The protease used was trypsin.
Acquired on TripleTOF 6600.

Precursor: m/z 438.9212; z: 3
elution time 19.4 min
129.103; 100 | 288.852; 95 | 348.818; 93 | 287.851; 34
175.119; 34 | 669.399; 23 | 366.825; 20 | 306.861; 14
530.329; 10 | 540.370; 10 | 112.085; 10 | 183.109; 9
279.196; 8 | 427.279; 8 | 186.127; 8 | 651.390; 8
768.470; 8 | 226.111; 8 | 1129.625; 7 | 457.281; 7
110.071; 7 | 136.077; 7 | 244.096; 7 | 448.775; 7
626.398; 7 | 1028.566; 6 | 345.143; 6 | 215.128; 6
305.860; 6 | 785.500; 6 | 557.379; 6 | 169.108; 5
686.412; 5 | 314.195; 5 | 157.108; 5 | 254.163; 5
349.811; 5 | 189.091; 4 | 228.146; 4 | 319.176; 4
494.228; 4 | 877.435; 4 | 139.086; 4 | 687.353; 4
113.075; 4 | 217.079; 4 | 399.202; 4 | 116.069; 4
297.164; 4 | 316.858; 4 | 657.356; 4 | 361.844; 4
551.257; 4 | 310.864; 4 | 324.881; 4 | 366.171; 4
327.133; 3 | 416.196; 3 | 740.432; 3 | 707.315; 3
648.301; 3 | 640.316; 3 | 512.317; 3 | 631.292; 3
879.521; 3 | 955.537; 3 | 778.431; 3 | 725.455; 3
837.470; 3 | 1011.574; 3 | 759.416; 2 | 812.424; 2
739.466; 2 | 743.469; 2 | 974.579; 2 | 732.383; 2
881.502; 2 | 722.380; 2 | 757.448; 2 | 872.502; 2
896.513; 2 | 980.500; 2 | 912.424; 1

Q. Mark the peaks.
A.
m/z 175.119: y1
m/z 669.399: y5-NH3
m/z 540.370: y4-NH3
m/z 112.085: Imm-R-NH3
m/z 279.196: y4++
m/z 427.279: y3-NH3
m/z 186.127: b2
m/z 768.470: y6-NH3
m/z 1129.625: y9
m/z 457.281: y7++
m/z 448.775: y7-NH3++
m/z 1028.566: y8
m/z 785.500: y6
m/z 557.379: y4
m/z 314.195: y2-NH3
m/z 157.108: y1-H2O
m/z 1011.574: y8-NH3

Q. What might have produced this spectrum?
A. GKTDQVEIIRR
Match confidence: near certain